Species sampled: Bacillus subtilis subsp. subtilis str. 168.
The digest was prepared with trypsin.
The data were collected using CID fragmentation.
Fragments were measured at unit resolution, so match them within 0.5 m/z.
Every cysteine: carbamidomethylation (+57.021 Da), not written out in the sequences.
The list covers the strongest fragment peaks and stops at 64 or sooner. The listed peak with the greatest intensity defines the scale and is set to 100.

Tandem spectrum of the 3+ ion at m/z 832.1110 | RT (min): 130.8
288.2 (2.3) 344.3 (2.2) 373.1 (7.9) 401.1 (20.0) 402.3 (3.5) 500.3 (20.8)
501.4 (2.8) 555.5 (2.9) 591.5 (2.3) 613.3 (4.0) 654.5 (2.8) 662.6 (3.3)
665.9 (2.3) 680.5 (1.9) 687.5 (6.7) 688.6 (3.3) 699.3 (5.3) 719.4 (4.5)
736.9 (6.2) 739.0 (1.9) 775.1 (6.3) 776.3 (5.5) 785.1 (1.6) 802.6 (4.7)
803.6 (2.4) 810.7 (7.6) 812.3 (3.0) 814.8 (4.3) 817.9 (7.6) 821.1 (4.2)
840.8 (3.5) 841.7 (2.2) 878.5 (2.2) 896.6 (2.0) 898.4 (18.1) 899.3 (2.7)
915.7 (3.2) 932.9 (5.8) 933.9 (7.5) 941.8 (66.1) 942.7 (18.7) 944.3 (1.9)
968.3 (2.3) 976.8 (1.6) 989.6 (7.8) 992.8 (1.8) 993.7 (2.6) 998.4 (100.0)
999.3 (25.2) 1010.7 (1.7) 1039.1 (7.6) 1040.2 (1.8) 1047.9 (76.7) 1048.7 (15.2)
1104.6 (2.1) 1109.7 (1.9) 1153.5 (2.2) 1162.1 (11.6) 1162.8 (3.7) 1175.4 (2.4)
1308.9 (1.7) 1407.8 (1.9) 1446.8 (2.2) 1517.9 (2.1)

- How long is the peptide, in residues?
  It has 22 residues.

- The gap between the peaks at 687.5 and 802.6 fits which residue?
  The residue mass of aspartate (D) is 115.0, which matches the gap of 115.1.

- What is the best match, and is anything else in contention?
  [Carbamyl]-EDIVISDELNHASIIDGIRLTK - 0.90

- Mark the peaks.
  288.2 → b2
373.1 → a3
401.1 → b3
402.3 → b3 iso1
500.3 → b4
501.4 → b4 iso1
613.3 → b5
662.6 → y12++
687.5 → y6
688.6 → y6 iso1
719.4 → y13++
802.6 → y7
803.6 → y7 iso1
840.8 → y15++
898.4 → y16++
915.7 → y8
941.8 → y17++
998.4 → y18++
1047.9 → y19++
1153.5 → b10-H2O
1162.1 → y21++

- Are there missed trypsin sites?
  1 found, after R19.